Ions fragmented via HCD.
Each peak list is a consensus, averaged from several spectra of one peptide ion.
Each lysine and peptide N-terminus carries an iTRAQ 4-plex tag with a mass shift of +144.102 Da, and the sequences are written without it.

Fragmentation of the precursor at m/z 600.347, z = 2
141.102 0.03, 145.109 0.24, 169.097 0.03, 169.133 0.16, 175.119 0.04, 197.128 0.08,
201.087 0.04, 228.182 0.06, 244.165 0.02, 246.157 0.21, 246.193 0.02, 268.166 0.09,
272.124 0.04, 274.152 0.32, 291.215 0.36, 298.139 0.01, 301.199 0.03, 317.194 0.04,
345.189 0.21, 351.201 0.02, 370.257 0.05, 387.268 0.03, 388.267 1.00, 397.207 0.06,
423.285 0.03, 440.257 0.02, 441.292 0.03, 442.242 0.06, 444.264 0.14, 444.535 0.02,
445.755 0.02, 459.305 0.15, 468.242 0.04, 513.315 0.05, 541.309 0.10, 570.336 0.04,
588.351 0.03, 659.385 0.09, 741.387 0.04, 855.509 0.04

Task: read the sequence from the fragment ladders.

Precursor record: m/z 600.347 | charge 2+ | neutral mass 1198.679 Da.

y ions, from the C-terminus, starting at water plus a proton (19.018):
y1 291.215: +272.197 = K(+144.10)
y2 388.267: +97.052 = P
y3 459.305: +71.038 = A
y4 588.351: +129.046 = E
y5 659.385: +71.034 = A
y7 855.509: +196.124 = possibly P + V (order not shown)
Subtracting the last y ion from MH+: 344.18 = possibly A + E, or C + P, after taking off the terminal +144.10 (order not shown)

b series | from N-terminus | start H+ (1.007):
b1 274.152: +273.145 = E with the terminal +144.10
b2 345.189: +71.037 = A
b3 442.242: +97.053 = P
b4 541.309: +99.067 = V
b6 741.387: +200.078 = possibly A + E, or C + P (order not shown)
What remains between the final b ion and the whole peptide (MH+, less water)? 440.29 = an unresolved gap

Sequence matched: EAPVAEAPK (theoretical mass 1198.680 Da).

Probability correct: 99%
Peak identities:
141.102	int AP-CO
145.109	intact tag
169.097	int AP
169.133	int PV-CO
197.128	int PV
201.087	int AE
246.157	a1
268.166	int APV
272.124	int AEA
274.152	b1
291.215	y1
298.139	int EAP
317.194	a2
345.189	b2
370.257	y2-H2O
388.267	y2
397.207	int PVAE
441.292	y3-H2O
442.242	b3
459.305	y3
468.242	int PVAEA
513.315	a4
541.309	b4
570.336	y4-H2O
588.351	y4
659.385	y5
741.387	b6
855.509	y7